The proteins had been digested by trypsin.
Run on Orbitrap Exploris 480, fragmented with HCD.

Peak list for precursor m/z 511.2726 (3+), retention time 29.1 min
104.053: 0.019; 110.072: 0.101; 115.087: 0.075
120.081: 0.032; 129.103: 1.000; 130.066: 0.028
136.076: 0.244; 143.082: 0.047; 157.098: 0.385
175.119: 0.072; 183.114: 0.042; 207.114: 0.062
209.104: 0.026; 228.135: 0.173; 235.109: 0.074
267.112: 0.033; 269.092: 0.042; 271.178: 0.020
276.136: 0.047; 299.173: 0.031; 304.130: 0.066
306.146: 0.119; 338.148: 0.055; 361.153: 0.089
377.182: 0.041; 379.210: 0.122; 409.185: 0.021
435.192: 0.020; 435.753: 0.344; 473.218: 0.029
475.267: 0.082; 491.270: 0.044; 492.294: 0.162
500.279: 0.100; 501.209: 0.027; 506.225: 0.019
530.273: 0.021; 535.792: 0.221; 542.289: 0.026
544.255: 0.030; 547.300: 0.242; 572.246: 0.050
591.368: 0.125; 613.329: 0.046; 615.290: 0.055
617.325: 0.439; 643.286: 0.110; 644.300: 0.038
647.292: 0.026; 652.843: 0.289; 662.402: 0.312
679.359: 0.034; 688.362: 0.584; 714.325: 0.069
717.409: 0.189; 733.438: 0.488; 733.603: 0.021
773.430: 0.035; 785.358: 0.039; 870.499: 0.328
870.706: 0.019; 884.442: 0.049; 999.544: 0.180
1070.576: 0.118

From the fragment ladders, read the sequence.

For the precursor at m/z 511.2726 in charge state 3+, the neutral mass is 1530.796 Da.

y ions read from the C-terminal end; the starting point is water plus a proton (19.018):
y1 175.119: +156.101 = R
y3 379.210: +204.091 = perhaps F + G (order unknown)
y4 492.294: +113.084 = L/I
y5 591.368: +99.074 = V
y6 662.402: +71.034 = A
y7 733.438: +71.036 = A
y8 870.499: +137.061 = H
y9 999.544: +129.045 = E
y10 1070.576: +71.032 = A
From the end of the y ladder to the whole peptide (MH+): 461.23 = a gap of unknown composition

b series | from N-terminus | start H+ (1.007):
b? 157.098: +156.091 = perhaps R, or G + V (order unknown)
b? 228.135: +71.037 = A
b? 299.173: +71.038 = A

From b 299.173, y 1070.576 and the neutral mass: 163.06 = Y

So far the sequence reads (156.091 Da)AAYAEHAAVL(204.091 Da)R, with masses in place of the unread parts. I and L are not distinguished.

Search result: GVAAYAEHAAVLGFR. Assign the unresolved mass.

GV weighs 156.090, for the gap of 156.091.
GF weighs 204.090, for the gap of 204.091.
Its calculated mass is 1530.794 Da, and the precursor gives 1530.796.

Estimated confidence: 99%
Annotation: y1 (175.119); y3 (379.210); y4 (492.294); y5 (591.368); y6 (662.402); y7 (733.438); y8 (870.499); y8(2+) (435.753); y9 (999.544); y9(2+) (500.279); y10 (1070.576); y10(2+) (535.792); y11(2+) (617.325); y12(2+) (652.843); y13(2+) (688.362); b2 (157.098); b3 (228.135); b4 (299.173); y4-NH3 (475.267); y9-H2O(2+) (491.270); b7-H2O (644.300); a2 (129.103); a4 (271.178); internal AA-CO (115.087); internal AA (143.082); internal AY-CO (207.114); internal HA (209.104); internal AY (235.109); internal EH (267.112); internal AAY (306.146); internal AEH (338.148); internal AAYA (377.182); internal AEHA (409.185); internal AYAE (435.192); internal YAEH (501.209); immonium H (110.072); immonium F (120.081); immonium Y (136.076)